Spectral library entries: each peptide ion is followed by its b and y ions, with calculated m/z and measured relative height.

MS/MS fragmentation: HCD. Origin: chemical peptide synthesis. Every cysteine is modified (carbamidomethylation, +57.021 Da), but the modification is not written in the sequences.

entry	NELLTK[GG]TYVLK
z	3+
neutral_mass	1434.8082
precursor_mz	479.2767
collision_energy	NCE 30
No.,Mass,int,label
1,147.113,61,y1
2,244.093,73,b2
3,260.197,68,y2
4,261.668,2,y4 2+
5,312.192,4,y5 2+
6,357.177,50,b3
7,359.265,37,y3
8,433.261,15,y6 2+
9,470.261,7,b4
10,483.785,61,y7 2+
11,522.329,56,y4
12,540.327,42,y8 2+
13,571.309,5,b5
14,596.869,9,y9 2+
15,623.376,100,y5
16,661.390,9,y10 2+
17,865.514,26,y6
18,966.562,41,y7
19,1079.646,10,y8

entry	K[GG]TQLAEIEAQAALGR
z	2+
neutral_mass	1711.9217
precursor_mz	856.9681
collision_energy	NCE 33
No.,Mass,int,label
1,175.119,6,y1
2,232.140,9,y2
3,344.193,15,b2
4,345.224,8,y3
5,416.262,10,y4
6,472.251,17,b3
7,487.299,12,y5
8,585.336,11,b4
9,615.357,11,y6
10,656.373,9,b5
11,686.394,32,y7
12,785.415,7,b6
13,815.437,46,y8
14,898.499,5,b7
15,928.521,47,y9
16,1027.542,3,b8
17,1057.564,63,y10
18,1098.579,1,b9
19,1128.601,100,y11
20,1241.685,53,y12
21,1369.743,41,y13
22,1470.791,20,y14
23,1481.796,3,b13

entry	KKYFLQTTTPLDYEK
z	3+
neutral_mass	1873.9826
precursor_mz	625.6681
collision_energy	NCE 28
No.,Mass,int,label
1,129.102,17,b2 2+
2,147.113,8,y1
3,257.197,5,b2
4,276.155,3,y2
5,340.710,3,b5 2+
6,382.695,51,y6 2+
7,404.739,6,b6 2+
8,420.261,3,b3
9,433.219,13,y7 2+
10,439.219,11,y3
11,455.263,7,b7 2+
12,505.787,6,b8 2+
13,554.246,11,y4
14,556.311,8,b9 2+
15,567.329,4,b4
16,598.296,2,y10 2+
17,667.330,8,y5
18,680.413,9,b5
19,718.893,2,b12 2+
20,764.383,100,y6
21,808.472,8,b6
22,864.946,2,b14 2+
23,865.430,30,y7
24,873.951,2,y14 2+
25,909.519,5,b7
26,966.478,18,y8
27,1010.567,3,b8
28,1067.526,18,y9
29,1111.615,4,b9
30,1195.584,1,y10

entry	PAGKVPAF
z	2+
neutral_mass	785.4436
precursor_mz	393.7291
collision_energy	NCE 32
No.,Mass,int,label
1,166.086,70,y1
2,169.097,16,b2
3,226.119,8,b3
4,237.123,7,y2
5,334.176,9,y3
6,354.214,5,b4
7,453.282,100,b5
8,550.335,3,b6
9,621.372,24,b7

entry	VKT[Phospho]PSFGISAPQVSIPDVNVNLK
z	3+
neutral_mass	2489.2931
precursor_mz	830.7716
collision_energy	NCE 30
No.,Mass,int,label
1,228.171,2,b2
2,374.240,4,y3
3,409.185,2,b3
4,449.753,22,y8 2+
5,473.308,1,y4
6,506.295,2,y9 2+
7,587.351,3,y5
8,647.316,5,b12 2+
9,686.420,6,y6
10,696.850,2,b13 2+
11,711.901,8,y13 2+
12,740.366,5,b14 2+
13,801.446,5,y7
14,898.499,100,y8
15,910.443,3,b8
16,997.475,2,b9
17,1011.583,7,y9
18,1068.513,10,b10
19,1098.615,15,y10
20,1197.684,5,y11
21,1293.624,2,b12
22,1422.795,1,y13

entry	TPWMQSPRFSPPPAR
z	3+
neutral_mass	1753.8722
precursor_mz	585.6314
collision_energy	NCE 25
No.,Mass,int,label
1,175.119,4,y1
2,199.108,12,b2
3,269.161,2,y5 2+
4,385.187,8,b3
5,440.262,1,y4
6,464.262,1,y8 2+
7,512.788,7,y9 2+
8,516.228,2,b4
9,537.314,3,y5
10,556.304,20,y10 2+
11,609.790,2,b10 2+
12,620.333,54,y11 2+
13,644.286,2,b5
14,685.854,69,y12 2+
15,778.893,100,y13 2+
16,790.888,1,b14 2+
17,827.420,10,y14 2+
18,927.516,1,y8

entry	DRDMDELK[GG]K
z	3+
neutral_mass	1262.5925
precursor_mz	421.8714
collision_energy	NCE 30
No.,Mass,int,label
1,147.113,25,y1
2,272.135,9,b2
3,317.118,6,b5 2+
4,381.640,2,b6 2+
5,387.162,60,b3
6,389.251,34,y2
7,502.335,20,y3
8,518.203,40,b4
9,631.377,7,y4
10,633.230,100,b5
11,746.404,7,y5
12,762.272,58,b6
13,875.356,20,b7

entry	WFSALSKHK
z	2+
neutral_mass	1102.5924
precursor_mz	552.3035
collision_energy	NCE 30
No.,Mass,int,label
1,147.113,46,y1
2,284.172,22,y2
3,334.155,18,b2
4,412.267,5,y3
5,421.187,8,b3
6,459.264,7,y8 2+
7,492.224,4,b4
8,499.299,13,y4
9,612.383,21,y5
10,683.420,14,y6
11,770.452,100,y7
12,917.520,41,y8
13,957.494,6,b8

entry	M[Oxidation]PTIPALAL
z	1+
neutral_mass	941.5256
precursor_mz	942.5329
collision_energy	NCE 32
No.,Mass,int,label
1,203.139,4,y2
2,245.095,68,b2
3,316.223,9,y3
4,346.143,31,b3
5,387.260,2,y4
6,459.227,38,b4
7,484.313,100,y5
8,556.280,2,b5
9,597.397,7,y6
10,627.317,7,b6
11,740.401,6,b7
12,811.438,4,b8

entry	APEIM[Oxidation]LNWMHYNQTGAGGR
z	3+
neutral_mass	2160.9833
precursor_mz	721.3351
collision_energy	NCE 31
No.,Mass,int,label
1,169.097,76,b2
2,175.119,36,y1
3,289.162,8,y3
4,298.140,88,b3
5,411.224,14,b4
6,417.220,33,y5
7,518.268,29,y6
8,530.750,63,y10 2+
9,620.286,10,b10 2+
10,646.327,39,y7
11,689.309,32,y12 2+
12,746.331,40,y13 2+
13,760.370,100,y8
14,802.873,53,y14 2+
15,876.391,89,y15 2+
16,923.433,97,y9
17,932.933,63,y16 2+
18,965.932,30,b17 2+
19,997.454,38,y17 2+
20,1045.980,14,y18 2+
21,1060.492,84,y10
22,1191.532,25,y11

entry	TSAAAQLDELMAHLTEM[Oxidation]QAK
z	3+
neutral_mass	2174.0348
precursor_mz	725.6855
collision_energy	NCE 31
No.,Mass,int,label
1,147.113,26,y1
2,189.087,78,b2
3,218.150,24,y2
4,260.124,100,b3
5,331.161,59,b4
6,346.208,10,y3
7,402.198,19,b5
8,487.242,14,y8 2+
9,493.244,24,y4
10,522.761,10,y9 2+
11,530.257,9,b6
12,588.281,12,y10 2+
13,622.286,16,y5
14,643.341,3,b7
15,644.823,19,y11 2+
16,709.344,31,y12 2+
17,723.334,45,y6
18,766.858,72,y13 2+
19,823.400,100,y14 2+
20,836.418,41,y7
21,887.429,69,y15 2+
22,922.948,98,y16 2+
23,958.466,64,y17 2+
24,973.477,59,y8
25,993.985,38,y18 2+
26,1037.501,9,y19 2+
27,1044.514,50,y9
28,1175.555,34,y10
29,1288.639,14,y11
30,1417.681,7,y12
31,1532.708,14,y13

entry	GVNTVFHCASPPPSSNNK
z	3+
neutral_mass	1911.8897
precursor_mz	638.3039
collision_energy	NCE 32
No.,Mass,int,label
1,147.113,10,y1
2,157.097,25,b2
3,188.103,4,y3 2+
4,261.156,5,y2
5,271.140,9,b3
6,323.661,11,y6 2+
7,372.188,68,b4
8,375.199,4,y3
9,420.714,85,y8 2+
10,462.231,7,y4
11,471.256,2,b5
12,537.245,1,b10 2+
13,549.263,10,y5
14,585.772,2,b11 2+
15,634.298,2,b12 2+
16,646.315,74,y6
17,648.294,15,y12 2+
18,721.828,10,y13 2+
19,726.340,9,b14 2+
20,743.368,100,y7
21,755.383,7,b7
22,771.362,7,y14 2+
23,821.886,6,y15 2+
24,840.421,76,y8
25,878.907,16,y16 2+
26,915.414,7,b8
27,927.453,14,y9
28,986.451,8,b9
29,998.490,5,y10
30,1073.483,24,b10
31,1158.521,8,y11
32,1295.580,3,y12
33,1442.648,2,y13

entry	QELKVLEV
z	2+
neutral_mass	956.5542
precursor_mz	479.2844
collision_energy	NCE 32
No.,Mass,int,label
1,118.086,100,y1
2,247.129,18,y2
3,258.108,15,b2
4,299.682,3,b5 2+
5,360.213,7,y3
6,371.193,10,b3
7,420.745,24,b7 2+
8,459.281,4,y4
9,499.287,7,b4
10,587.376,16,y5
11,598.356,25,b5
12,700.460,22,y6
13,711.440,21,b6
14,829.503,4,y7
15,840.483,12,b7